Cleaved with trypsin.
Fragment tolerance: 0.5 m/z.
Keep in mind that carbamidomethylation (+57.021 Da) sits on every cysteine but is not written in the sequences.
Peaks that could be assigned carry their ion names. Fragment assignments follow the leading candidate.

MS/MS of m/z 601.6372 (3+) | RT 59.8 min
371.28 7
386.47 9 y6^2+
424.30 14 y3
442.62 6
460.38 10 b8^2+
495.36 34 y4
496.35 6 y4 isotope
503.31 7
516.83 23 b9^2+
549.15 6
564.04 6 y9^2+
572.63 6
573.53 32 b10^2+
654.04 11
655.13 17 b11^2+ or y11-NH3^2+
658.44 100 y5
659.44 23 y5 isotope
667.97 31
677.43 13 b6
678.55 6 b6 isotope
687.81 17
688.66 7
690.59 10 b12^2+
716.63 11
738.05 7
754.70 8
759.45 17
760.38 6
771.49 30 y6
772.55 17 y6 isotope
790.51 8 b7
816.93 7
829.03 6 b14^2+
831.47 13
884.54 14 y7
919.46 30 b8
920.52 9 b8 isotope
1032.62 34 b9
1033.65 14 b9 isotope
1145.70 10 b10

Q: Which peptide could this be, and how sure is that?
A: YADQAQLELIYANYK
Chance of being right: 0.99

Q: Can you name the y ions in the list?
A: y3, y4, y5, y6, y7 and y9.